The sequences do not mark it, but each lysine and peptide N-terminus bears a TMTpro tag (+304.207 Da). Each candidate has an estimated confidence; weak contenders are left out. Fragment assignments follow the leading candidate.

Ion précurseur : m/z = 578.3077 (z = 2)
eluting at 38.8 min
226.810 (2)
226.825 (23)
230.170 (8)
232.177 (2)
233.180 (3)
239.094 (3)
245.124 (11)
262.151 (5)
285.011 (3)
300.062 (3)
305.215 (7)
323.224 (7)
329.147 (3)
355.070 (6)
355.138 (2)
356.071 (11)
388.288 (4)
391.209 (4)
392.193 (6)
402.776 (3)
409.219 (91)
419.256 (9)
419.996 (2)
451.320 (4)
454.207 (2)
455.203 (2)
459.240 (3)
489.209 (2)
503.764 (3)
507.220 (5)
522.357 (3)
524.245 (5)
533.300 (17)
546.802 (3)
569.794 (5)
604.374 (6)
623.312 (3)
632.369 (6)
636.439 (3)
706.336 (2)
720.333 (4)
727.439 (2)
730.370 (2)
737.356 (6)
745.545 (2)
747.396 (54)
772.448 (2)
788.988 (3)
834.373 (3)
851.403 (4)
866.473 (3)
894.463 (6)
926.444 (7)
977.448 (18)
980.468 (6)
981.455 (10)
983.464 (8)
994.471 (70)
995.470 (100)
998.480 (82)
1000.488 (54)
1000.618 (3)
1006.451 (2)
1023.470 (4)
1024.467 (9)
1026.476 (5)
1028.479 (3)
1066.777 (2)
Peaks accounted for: 409.219 (y3), 747.396 (b4), 533.300 (b2), 245.124 (y2-NH3), 419.256 (b1), 305.215 (cleaved tag), 604.374 (a3), 894.463 (b5), 392.193 (y3-NH3), 632.369 (b3), 737.356 (y6), 262.151 (y2), 524.245 (y4), 507.220 (y4-NH3), 569.794 (precursor-NH3++), 391.209 (y3-H2O), 720.333 (y6-NH3), 623.312 (y5), 866.473 (a5), 329.147 (int(NVD)), 730.370 (b4-NH3)
Rank 1: NNVDFSR
Confidence: 99%
Modified residues: only the fixed ones | Elemental formula: C43[13C]7H79N13[15N]2O16 | Monoisotopic mass: 1154.6005 Da | From protein: UvrABC system protein B (uvrB, Q6MKS1) | Protein positions: 242-248 | Organism: Bdellovibrio bacteriovorus | Observed mass: 1154.601 Da | Residues whose order the peaks leave open: S6-R7

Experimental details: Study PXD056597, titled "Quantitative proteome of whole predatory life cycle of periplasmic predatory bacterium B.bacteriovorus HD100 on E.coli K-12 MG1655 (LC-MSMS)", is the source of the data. Organism: Bdellovibrio bacteriovorus HD100. Protease used: trypsin. Mass spectrometer: Orbitrap Fusion Lumos.